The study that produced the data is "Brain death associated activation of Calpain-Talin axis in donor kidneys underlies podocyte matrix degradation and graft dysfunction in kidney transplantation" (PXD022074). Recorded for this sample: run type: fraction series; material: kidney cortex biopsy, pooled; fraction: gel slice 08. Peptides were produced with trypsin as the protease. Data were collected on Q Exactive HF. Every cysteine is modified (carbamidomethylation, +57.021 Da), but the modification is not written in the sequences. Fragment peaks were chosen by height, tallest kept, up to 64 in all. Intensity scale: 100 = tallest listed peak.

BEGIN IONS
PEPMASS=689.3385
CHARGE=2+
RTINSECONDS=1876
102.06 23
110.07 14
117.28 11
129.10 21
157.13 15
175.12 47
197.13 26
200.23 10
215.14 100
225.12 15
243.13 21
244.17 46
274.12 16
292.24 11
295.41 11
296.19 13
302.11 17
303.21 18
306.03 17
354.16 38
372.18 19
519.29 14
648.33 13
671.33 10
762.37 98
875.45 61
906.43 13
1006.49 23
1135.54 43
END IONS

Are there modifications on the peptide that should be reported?
No modifications to list.

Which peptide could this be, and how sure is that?
EIEMINESEKR - confident

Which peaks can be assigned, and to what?
175.12,y1
303.21,y2
519.29,y4
648.33,y5
762.37,y6
875.45,y7
1006.49,y8
1135.54,y9
243.13,b2
372.18,b3
225.12,b2-H2O
354.16,b3-H2O
102.06,a1
215.14,a2

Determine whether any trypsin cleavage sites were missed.
The missed-cleavage count is 1, with no cut after K10.